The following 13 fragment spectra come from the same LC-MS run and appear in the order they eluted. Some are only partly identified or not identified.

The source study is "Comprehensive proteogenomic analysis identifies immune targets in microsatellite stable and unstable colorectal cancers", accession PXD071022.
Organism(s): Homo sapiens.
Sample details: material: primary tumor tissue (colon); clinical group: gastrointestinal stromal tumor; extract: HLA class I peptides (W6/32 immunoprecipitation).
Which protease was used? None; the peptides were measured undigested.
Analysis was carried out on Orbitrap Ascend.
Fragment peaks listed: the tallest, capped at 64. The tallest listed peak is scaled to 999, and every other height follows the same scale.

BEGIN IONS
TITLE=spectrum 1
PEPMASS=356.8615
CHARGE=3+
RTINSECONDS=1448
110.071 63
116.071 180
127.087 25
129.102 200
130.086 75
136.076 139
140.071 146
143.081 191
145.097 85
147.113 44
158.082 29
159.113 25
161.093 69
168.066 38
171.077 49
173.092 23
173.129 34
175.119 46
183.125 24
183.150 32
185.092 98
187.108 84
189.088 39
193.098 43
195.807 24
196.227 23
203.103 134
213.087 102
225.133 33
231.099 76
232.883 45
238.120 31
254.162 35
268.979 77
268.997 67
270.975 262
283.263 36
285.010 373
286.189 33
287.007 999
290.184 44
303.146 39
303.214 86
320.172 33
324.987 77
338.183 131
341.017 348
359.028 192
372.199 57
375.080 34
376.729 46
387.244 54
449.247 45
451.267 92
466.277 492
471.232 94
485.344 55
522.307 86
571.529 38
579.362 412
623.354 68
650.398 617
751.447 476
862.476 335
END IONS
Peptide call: STETALYRK (prob. 0.99)
Peak annotations: 147.11 y1+, 303.21 y2+, 466.28 y3+, 579.36 y4+, 290.18 y4++, 650.40 y5+, 751.45 y6+, 189.09 b2+, 129.10 y1-H2O+, 130.09 y1-NH3+, 286.19 y2-NH3+, 449.25 y3-NH3+, 862.48 y7-H2O+, 171.08 b2-H2O+, 161.09 a2+, 136.08 immonium Y

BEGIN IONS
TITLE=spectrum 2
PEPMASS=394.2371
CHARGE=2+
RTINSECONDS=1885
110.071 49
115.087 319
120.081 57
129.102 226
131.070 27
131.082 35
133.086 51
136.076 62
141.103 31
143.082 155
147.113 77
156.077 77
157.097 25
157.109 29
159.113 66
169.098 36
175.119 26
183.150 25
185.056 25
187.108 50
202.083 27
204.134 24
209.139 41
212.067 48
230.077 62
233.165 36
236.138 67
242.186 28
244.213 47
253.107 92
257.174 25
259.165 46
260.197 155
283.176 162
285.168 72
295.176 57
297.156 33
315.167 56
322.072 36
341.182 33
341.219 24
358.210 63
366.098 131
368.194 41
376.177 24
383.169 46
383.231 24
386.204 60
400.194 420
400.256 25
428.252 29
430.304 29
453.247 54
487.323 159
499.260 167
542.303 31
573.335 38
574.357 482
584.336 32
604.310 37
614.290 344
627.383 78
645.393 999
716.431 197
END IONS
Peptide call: AAASGGLLK (prob. 0.99)
Peak annotations: 147.11 y1+, 260.20 y2+, 430.30 y4+, 487.32 y5+, 574.36 y6+, 645.39 y7+, 716.43 y8+, 143.08 b2+, 129.10 y1-H2O+, 242.19 y2-H2O+, 627.38 y7-H2O+, 115.09 a2+, 202.08 int SGG, 315.17 int SGGL, 341.22 int GGLL

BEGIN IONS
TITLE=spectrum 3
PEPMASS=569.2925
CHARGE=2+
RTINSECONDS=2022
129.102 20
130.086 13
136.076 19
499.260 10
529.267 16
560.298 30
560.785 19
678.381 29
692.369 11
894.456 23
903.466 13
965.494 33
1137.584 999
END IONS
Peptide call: ATASEPAVTYK (prob. 0.90)
Peak annotations: 678.38 y6+, 894.46 y8+, 965.49 y9+, 129.10 y1-H2O+, 130.09 y1-NH3+, 560.30 parent-H2O++, 560.79 parent-NH3++, 1137.58 parent+, 136.08 immonium Y

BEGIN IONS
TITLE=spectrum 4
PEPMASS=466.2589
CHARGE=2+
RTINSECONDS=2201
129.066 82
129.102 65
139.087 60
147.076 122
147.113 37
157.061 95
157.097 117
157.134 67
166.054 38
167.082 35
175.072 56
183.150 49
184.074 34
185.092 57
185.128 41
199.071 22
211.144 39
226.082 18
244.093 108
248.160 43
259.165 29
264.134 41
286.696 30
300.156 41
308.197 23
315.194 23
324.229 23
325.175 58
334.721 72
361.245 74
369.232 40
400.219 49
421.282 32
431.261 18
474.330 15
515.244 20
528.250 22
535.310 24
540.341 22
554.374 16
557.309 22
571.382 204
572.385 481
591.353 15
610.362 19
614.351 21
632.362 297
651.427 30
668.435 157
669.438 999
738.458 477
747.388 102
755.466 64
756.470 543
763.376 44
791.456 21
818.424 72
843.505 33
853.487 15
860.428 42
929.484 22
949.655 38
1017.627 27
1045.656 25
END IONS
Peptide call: IADPSSKTL (prob. 0.90)
Peak annotations: 361.25 y3+, 535.31 y5+, 632.36 y6+, 747.39 y7+, 818.42 y8+, 185.13 b2+, 300.16 b3+, 614.35 y6-H2O+, 157.13 a2+
Probably mixed in: SSSPPILTK/2 at m/z 465.27, with 147.11 y1+, 175.07 b2+, 248.16 y2+, 474.33 y4+, 571.38 y5+, 668.44 y6+, 755.47 y7+

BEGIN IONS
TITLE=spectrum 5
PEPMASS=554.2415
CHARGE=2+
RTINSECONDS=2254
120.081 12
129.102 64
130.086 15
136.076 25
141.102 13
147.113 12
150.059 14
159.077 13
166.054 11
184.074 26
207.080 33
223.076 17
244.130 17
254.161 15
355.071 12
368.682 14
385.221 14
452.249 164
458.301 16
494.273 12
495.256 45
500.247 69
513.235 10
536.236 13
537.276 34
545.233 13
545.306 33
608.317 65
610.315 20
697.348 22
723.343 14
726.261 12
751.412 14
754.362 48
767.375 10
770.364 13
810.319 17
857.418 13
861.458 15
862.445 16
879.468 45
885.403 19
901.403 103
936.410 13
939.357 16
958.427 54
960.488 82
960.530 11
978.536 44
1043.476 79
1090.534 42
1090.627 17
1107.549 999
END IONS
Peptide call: RAPGPMSGM[Oxidation]GM (prob. 0.90)
Peak annotations: 150.06 y1+, 207.08 y2+, 726.26 y7+, 610.32 b6+, 697.35 b7+, 754.36 b8+, 901.40 b9+, 958.43 b10+, 368.68 b8-H2O++, 545.23 parent-H2O++

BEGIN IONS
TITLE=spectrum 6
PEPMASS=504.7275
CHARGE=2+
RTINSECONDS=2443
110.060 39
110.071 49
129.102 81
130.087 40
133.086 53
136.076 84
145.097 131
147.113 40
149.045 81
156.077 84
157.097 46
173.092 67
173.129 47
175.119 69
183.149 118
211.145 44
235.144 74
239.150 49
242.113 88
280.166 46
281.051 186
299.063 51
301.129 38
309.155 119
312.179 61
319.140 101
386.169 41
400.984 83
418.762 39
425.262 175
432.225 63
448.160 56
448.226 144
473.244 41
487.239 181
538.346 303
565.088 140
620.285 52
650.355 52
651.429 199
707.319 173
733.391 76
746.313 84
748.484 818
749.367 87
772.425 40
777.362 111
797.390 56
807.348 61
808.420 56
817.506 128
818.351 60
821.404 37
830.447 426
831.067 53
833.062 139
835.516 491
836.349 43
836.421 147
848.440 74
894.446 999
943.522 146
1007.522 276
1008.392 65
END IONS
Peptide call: ATESGMLYH (prob. 0.90)
Peak annotations: 156.08 y1+, 319.14 y2+, 432.23 y3+, 620.29 y5+, 707.32 y6+, 173.09 b2+, 301.13 y2-H2O+, 818.35 y7-H2O+, 145.10 a2+, 110.07 immonium H, 136.08 immonium Y
Probably mixed in: ATSPIIIHR/2 at m/z 504.30, with 175.12 y1+, 312.18 y2+, 425.26 y3+, 538.35 y4+, 651.43 y5+, 748.48 y6+, 835.52 y7+

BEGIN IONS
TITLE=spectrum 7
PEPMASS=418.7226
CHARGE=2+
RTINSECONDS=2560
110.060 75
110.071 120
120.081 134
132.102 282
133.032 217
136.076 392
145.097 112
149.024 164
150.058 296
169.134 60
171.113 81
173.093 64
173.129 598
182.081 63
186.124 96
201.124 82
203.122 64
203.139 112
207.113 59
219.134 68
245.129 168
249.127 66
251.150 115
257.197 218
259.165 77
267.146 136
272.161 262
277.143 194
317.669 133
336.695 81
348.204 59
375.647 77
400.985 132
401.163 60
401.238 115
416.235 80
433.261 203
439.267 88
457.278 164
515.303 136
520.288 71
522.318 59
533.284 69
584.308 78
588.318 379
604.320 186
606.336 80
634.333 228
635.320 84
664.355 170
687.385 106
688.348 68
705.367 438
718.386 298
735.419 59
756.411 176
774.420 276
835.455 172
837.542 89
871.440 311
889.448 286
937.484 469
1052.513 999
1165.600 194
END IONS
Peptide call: ATGKVMVM (prob. 0.90)
Peak annotations: 150.06 y1+, 249.13 y2+, 664.36 y6+, 173.09 b2+, 457.28 b5+, 588.32 b6+, 687.39 b7+, 439.27 b5-H2O+, 145.10 a2+

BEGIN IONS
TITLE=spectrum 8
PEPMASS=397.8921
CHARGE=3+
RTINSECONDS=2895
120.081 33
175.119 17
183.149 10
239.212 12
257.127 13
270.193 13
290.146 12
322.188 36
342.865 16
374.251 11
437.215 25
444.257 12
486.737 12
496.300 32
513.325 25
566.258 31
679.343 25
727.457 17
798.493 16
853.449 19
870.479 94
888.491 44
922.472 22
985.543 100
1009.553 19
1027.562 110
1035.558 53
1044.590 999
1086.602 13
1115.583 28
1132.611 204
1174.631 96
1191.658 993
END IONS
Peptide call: RLSRLEDRF (prob. 0.90)
Peak annotations: 322.19 y2+, 437.22 y3+, 566.26 y4+, 679.34 y5+, 922.47 y7+, 1035.56 y8+, 270.19 b2+, 513.33 b4+, 870.48 b7+, 496.30 b4-NH3+, 853.45 b7-NH3+, 1009.55 b8-NH3+, 1191.66 parent+, 120.08 immonium F

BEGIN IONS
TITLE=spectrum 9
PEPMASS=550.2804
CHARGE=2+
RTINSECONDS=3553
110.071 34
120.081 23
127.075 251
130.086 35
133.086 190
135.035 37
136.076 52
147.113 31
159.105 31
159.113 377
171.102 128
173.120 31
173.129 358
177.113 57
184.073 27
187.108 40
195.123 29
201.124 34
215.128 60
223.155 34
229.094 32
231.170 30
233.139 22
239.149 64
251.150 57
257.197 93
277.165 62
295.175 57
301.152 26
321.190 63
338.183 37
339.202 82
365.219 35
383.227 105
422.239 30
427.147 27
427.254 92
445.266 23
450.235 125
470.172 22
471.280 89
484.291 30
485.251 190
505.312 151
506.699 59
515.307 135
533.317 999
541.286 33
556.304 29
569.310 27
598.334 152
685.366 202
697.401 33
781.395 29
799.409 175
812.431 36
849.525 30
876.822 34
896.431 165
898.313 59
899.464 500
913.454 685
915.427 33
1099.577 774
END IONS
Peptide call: SVNNSIFYR (prob. 0.99)
Peak annotations: 338.18 y2+, 485.25 y3+, 598.33 y4+, 685.37 y5+, 799.41 y6+, 913.45 y7+, 187.11 b2+, 301.15 b3+, 781.40 y6-H2O+, 896.43 y7-NH3+, 159.11 a2+, 120.08 immonium F, 136.08 immonium Y

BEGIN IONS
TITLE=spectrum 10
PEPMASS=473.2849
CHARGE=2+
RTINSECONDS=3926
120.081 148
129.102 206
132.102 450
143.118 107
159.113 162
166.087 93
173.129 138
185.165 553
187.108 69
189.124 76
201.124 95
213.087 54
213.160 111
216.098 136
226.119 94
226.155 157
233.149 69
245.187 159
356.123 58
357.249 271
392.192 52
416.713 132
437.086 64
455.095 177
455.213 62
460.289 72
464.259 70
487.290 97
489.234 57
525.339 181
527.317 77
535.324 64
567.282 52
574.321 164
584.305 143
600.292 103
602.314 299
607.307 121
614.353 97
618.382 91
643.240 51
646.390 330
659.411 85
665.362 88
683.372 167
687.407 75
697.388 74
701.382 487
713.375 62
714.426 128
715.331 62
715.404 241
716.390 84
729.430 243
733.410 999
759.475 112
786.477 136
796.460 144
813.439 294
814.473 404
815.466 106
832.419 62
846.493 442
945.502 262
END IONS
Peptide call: VLDKASSLI (prob. 0.99)
Peak annotations: 132.10 y1+, 245.19 y2+, 618.38 y6+, 733.41 y7+, 846.49 y8+, 213.16 b2+, 527.32 b5+, 614.35 b6+, 701.38 b7+, 814.47 b8+, 715.40 y7-H2O+, 716.39 y7-NH3+, 683.37 b7-H2O+, 796.46 b8-H2O+, 185.17 a2+, 786.48 a8+, 173.13 int SL-CO, 201.12 int SL

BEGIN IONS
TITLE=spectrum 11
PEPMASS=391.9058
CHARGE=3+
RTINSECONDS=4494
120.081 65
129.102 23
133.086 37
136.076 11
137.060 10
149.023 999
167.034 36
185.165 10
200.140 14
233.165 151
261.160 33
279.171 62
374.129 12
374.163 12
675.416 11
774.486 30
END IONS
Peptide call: ATNIVKWITK (prob. 0.60)
Peak annotations: 675.42 y5+, 774.49 y6+, 129.10 y1-H2O+

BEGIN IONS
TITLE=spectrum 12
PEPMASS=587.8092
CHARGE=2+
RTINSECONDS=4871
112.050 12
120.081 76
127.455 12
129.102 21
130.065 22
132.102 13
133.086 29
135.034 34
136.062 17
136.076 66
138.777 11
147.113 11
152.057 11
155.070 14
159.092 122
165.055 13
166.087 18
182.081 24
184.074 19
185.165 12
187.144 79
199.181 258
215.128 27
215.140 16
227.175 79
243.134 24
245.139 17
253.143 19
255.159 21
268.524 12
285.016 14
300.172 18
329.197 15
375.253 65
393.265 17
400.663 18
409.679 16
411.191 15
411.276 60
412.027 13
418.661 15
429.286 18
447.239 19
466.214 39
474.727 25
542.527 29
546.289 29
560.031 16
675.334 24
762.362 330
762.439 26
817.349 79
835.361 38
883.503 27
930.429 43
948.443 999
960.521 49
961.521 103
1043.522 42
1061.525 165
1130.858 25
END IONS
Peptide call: ILWSEREEI (prob. 0.99)
Peak annotations: 132.10 y1+, 546.29 y4+, 675.33 y5+, 762.36 y6+, 948.44 y7+, 474.73 y7++, 1061.53 y8+, 227.18 b2+, 1043.52 b8+, 243.13 y2-H2O+, 930.43 y7-H2O+, 466.21 y7-NH3++, 199.18 a2+, 300.17 int LW, 159.09 immonium W

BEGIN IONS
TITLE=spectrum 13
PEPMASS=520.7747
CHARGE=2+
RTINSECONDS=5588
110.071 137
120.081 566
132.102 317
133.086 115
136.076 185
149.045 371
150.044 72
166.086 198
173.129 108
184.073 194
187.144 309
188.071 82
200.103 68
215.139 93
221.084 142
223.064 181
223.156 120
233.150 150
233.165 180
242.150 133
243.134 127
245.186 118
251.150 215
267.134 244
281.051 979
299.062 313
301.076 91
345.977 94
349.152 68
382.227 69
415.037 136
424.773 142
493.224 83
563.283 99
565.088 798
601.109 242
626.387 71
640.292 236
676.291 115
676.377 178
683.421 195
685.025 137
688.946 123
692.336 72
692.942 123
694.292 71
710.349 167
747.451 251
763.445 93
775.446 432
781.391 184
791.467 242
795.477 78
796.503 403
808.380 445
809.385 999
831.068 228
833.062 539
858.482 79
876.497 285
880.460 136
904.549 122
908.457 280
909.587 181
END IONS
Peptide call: ITYGQFAQL (prob. 0.99)
Peak annotations: 132.10 y1+, 215.14 b2+, 563.28 b5+, 710.35 b6+, 781.39 b7+, 242.15 y2-H2O+, 243.13 y2-NH3+, 809.39 y7-NH3+, 692.34 b6-H2O+, 187.14 a2+, 349.15 int YGQ, 120.08 immonium F, 136.08 immonium Y